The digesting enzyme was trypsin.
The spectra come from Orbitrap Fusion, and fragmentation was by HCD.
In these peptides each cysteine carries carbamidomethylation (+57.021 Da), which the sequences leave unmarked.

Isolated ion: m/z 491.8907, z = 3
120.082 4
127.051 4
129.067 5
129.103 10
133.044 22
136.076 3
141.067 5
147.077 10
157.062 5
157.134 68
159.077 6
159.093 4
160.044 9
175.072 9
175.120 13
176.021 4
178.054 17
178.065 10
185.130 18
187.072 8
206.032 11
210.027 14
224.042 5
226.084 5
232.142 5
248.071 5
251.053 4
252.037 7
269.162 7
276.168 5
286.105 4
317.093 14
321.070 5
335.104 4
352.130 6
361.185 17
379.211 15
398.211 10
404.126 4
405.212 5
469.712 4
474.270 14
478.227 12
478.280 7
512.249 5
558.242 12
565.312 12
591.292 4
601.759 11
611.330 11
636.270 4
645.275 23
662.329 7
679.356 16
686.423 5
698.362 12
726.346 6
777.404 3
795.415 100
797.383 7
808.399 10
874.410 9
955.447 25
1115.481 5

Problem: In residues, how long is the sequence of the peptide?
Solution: 13 residues long.

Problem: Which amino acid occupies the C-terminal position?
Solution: It is arginine (R).

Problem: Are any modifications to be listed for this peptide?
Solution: No, there is none to report.

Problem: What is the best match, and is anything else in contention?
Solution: {"ALSSCCPSHLGER": "very high, 99%"}

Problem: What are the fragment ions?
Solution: 133.044 = imm. C(cam); 147.077 = internal SS-CO; 157.062 = internal SS-H2O; 157.134 = a2; 159.077 = internal GE-CO; 175.072 = internal SS; 175.120 = y1; 185.130 = b2; 187.072 = internal GE; 248.071 = internal SC; 317.093 = internal SSC-H2O; 321.070 = internal CC; 335.104 = internal SSC; 361.185 = y3; 398.211 = y7 2+; 469.712 = y8-NH3 2+; 474.270 = y4; 478.227 = y8 2+; 558.242 = y9 2+; 601.759 = y10 2+; 611.330 = y5; 636.270 = y11-H2O 2+; 645.275 = y11 2+; 698.362 = y6; 777.404 = y7-H2O; 795.415 = y7; 955.447 = y8; 1115.481 = y9

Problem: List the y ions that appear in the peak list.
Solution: y1, y3, y4, y5, y6, y7, y8, y9, y10 and y11.

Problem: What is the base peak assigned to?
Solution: The ion at m/z 795.415 is y7, corresponding to the last 7 residues (PSHLGER), charge 1+.

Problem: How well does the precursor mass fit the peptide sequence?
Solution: Computed m/z 491.8906, giving +0.2 ppm error.

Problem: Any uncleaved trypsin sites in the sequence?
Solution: Count: 0.